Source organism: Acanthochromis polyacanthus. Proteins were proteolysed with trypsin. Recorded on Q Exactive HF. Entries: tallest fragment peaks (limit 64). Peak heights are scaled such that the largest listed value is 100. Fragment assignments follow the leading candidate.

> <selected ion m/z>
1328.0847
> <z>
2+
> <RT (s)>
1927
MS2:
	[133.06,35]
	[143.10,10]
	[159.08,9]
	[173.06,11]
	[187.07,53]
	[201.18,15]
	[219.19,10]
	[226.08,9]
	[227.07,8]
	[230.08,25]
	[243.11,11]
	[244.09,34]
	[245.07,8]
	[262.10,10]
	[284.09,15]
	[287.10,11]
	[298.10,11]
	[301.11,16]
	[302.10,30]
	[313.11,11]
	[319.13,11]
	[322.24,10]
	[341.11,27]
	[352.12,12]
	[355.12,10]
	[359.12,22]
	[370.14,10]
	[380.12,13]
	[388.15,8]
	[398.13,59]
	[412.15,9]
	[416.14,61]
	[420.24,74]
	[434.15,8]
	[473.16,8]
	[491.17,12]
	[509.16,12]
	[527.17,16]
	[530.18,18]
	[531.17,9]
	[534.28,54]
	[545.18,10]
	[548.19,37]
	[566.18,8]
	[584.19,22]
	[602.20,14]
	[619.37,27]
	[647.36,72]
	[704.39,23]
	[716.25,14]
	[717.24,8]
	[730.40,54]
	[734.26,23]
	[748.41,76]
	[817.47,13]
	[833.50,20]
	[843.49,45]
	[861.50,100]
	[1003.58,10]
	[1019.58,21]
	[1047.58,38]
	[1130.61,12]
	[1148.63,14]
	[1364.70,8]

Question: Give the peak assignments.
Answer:
  133.06 y1
  262.10 y2
  319.13 y3
  434.15 y4
  491.17 y5
  548.19 y6
  734.26 y8
  420.24 b1
  534.28 b2
  647.36 b3
  748.41 b4
  861.50 b5
  1047.58 b6
  1148.63 b7
  1364.70 b9
  244.09 y2-H2O
  245.07 y2-NH3
  301.11 y3-H2O
  302.10 y3-NH3
  416.14 y4-H2O
  473.16 y5-H2O
  530.18 y6-H2O
  531.17 y6-NH3
  716.25 y8-H2O
  730.40 b4-H2O
  843.49 b5-H2O
  1130.61 b7-H2O
  619.37 a3
  833.50 a5
  1019.58 a6
  159.08 int AD-CO
  173.06 int GD
  187.07 int AD
  230.08 int GGD
  243.11 int NQ
  287.10 int GGDG
  359.12 int EGGD

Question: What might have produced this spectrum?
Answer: (+304.21)-DNLTLWTSENQADEGEGGDGEN (near certain)

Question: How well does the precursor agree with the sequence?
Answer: Calc. m/z 1328.0834, error +1.0 ppm.

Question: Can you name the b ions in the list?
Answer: b1, b2, b3, b4, b5, b6, b7 and b9.